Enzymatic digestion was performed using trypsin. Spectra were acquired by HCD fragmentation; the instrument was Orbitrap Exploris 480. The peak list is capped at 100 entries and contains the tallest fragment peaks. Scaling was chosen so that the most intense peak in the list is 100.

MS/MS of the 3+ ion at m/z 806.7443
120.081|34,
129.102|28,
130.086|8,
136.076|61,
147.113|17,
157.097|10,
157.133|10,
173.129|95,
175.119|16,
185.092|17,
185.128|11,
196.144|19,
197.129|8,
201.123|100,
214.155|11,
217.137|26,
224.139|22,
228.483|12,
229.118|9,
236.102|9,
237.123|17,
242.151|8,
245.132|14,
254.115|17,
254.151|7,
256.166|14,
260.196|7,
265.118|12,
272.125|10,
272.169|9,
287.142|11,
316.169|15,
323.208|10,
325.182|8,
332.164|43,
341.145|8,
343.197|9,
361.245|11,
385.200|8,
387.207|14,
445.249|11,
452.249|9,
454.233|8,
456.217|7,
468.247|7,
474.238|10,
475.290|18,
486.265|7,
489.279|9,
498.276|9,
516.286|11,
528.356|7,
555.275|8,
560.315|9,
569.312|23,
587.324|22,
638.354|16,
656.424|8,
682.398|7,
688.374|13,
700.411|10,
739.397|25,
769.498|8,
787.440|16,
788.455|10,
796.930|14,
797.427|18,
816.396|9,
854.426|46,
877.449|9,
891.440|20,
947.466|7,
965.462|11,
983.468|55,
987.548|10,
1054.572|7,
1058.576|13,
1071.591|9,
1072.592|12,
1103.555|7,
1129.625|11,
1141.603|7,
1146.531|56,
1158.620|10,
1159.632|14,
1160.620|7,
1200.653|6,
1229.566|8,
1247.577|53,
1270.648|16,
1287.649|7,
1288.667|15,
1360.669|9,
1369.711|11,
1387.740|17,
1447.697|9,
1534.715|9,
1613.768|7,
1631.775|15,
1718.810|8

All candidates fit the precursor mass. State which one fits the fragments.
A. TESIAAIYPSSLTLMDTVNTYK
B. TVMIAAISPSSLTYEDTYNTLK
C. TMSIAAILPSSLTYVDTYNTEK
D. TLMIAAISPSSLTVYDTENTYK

Option: B; peptide: TVMIAAISPSSLTYEDTYNTLK.

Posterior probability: 0.99
Peak labels: 147.113 (y1), 260.196 (y2), 361.245 (y3), 475.290 (y4), 638.354 (y5), 739.397 (y6), 854.426 (y7), 983.468 (y8), 1146.531 (y9), 1247.577 (y10), 1360.669 (y11), 1447.697 (y12), 1534.715 (y13), 1631.775 (y14), 816.396 (y14(2+)), 1718.810 (y15), 201.123 (b2), 332.164 (b3), 445.249 (b4), 516.286 (b5), 587.324 (b6), 700.411 (b7), 787.440 (b8), 129.102 (y1-H2O), 130.086 (y1-NH3), 965.462 (y8-H2O), 1229.566 (y10-H2O), 1613.768 (y14-H2O), 498.276 (b5-H2O), 569.312 (b6-H2O), 682.398 (b7-H2O), 173.129 (a2), 157.097 (internal SP-CO), 157.133 (internal IA-CO), 185.092 (internal SP), 185.128 (internal IA), 217.137 (internal MI-CO), 237.123 (internal TY-CO), 245.132 (internal MI), 254.115 (internal SPS-H2O), 256.166 (internal IAA), 265.118 (internal TY), 272.125 (internal SPS), 316.169 (internal MIA), 343.197 (internal AAIS), 387.207 (internal MIAA), 136.076 (Imm-Y)